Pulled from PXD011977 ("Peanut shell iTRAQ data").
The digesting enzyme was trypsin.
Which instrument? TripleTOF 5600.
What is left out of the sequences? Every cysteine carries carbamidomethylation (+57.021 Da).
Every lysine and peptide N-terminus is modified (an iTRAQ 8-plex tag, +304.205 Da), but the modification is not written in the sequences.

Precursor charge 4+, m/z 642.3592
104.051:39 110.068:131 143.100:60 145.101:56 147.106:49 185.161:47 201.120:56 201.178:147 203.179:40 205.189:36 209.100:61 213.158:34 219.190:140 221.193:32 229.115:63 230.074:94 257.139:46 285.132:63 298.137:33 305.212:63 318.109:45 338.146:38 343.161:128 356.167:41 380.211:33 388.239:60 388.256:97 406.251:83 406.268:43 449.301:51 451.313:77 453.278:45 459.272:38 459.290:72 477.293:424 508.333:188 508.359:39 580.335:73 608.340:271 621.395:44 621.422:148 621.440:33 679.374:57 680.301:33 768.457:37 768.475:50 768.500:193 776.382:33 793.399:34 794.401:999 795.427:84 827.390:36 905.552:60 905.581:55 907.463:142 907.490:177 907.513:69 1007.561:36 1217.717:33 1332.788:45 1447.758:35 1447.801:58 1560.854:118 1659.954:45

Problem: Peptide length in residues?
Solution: The peptide is 18 residues long.

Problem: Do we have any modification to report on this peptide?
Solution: Nope.

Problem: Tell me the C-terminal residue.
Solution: K, lysine.

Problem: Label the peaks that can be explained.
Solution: 794.401 b5, 477.293 b2, 608.340 b3, 768.500 y4, 508.333 y2, 907.490 b6, 621.422 y3, 343.161 int LDN, 1560.854 y11, 451.313 y1, 580.335 a3, 459.290 b2-H2O, 305.212 intact tag, 285.132 int HF, 905.552 y5, 1447.801 y10, 679.374 b4, 449.301 a2, 257.139 int HF-CO, 318.109 int MAD, 453.278 y5++, 1659.954 y12, 406.268 b1, 104.051 M immonium, 338.146 int EAH, 213.158 int LV, 776.382 b5-H2O

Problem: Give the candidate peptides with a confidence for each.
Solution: TAMADLVLDNLEAHFLGK, almost certain

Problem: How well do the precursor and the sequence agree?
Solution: Against the calculated m/z of 642.3594, the error is -0.4 ppm.

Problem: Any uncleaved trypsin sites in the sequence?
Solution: Missed cleavages: none.